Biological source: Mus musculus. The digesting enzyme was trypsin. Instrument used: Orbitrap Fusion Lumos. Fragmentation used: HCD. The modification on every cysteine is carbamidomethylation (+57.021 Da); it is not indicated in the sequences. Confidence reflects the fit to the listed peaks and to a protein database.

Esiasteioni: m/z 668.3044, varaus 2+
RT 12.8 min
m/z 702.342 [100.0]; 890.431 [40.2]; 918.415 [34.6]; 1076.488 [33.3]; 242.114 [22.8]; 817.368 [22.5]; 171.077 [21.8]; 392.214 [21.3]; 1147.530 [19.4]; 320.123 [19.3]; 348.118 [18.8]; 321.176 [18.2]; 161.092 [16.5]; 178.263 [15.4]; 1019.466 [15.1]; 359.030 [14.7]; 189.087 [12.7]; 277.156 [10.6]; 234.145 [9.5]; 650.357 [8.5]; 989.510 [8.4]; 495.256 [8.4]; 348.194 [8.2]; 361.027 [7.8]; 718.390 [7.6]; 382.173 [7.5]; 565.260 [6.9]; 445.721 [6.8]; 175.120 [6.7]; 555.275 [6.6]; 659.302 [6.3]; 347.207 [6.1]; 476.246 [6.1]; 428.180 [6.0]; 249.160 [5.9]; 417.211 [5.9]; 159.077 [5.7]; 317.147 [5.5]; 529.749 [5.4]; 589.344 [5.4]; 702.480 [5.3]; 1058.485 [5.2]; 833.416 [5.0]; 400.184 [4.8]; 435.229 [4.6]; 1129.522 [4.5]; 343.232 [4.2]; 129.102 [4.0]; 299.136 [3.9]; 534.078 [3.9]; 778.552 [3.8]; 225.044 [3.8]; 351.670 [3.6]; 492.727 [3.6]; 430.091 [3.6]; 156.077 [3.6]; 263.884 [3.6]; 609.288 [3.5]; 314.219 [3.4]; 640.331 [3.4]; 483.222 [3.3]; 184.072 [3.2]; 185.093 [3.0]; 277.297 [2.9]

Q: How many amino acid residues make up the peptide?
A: 13 amino acid residues.

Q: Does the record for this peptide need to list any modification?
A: No modification to report.

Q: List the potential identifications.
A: TSAGTTDPEEATR [very high]

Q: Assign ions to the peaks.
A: y6 = 702.342; y8 = 918.415; y10 = 1076.488; b3-H2O = 242.114; y7 = 817.368; b2-H2O = 171.077; y11 = 1147.530; a2 = 161.092; y9 = 1019.466; b2 = 189.087; y11-H2O++ = 565.260; y1 = 175.120; precursor-H2O++ = 659.302; y3 = 347.207; y4 = 476.246; int(SA) = 159.077; b4 = 317.147; y10-H2O++ = 529.749; y10-H2O = 1058.485; b5-H2O = 400.184; y11-H2O = 1129.522; b4-H2O = 299.136; y6++ = 351.670

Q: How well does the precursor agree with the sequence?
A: Using the theoretical m/z of 668.3048, one obtains an error of -0.6 ppm.

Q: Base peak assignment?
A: Peak at m/z 702.342, assigned y6: the last 6 residues (PEEATR), charge 1+.

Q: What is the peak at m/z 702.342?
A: For m/z 702.342, the assignment is y6: the last 6 residues (PEEATR), charge 1+.